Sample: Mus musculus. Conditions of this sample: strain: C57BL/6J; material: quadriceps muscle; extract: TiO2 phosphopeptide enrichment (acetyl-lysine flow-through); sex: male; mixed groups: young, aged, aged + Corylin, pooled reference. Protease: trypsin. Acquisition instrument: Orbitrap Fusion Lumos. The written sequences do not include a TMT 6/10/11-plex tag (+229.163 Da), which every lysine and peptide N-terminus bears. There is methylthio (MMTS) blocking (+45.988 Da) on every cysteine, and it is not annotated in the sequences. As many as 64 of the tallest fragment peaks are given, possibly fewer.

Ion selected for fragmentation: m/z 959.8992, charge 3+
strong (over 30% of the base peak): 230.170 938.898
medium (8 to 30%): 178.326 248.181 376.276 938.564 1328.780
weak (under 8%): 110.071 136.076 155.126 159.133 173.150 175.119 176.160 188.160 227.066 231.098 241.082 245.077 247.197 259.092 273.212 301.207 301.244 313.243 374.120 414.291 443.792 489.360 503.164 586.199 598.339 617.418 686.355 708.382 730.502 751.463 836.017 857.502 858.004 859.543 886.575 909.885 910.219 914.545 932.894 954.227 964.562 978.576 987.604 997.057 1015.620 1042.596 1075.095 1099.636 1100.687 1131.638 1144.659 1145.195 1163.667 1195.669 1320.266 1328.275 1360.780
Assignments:
| m/z | ion |
|---|---|
| 376.28 | y1 |
| 489.36 | y2 |
| 617.42 | y3 |
| 730.50 | y4 |
| 859.54 | y5 |
| 987.60 | y6 |
| 1100.69 | y7 |
| 301.21 | b1 |
| 414.29 | b2 |
| 886.58 | b4 |
| 443.79 | b4^2 |
| 1015.62 | b5 |
| 1144.66 | b6 |
| 751.46 | b7^2 |
| 273.21 | a1 |
| 938.56 | precursor-CH4SO^3 |
| 954.23 | precursor-NH3^3 |
| 230.17 | intact tag |
Proposed sequence: ALKDEEKM(+15.99)ELQEIQLK
Reliability: 99%
Could also be: none
Elemental formula: C116[13C]16H225N25[15N]4O38S; Monoisotopic mass: 2876.6704 Da; Mass error: +1.9 ppm; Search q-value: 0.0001; Observed mass: 2876.676 Da; Order not shown by the fragments: K3-D4, M8-E9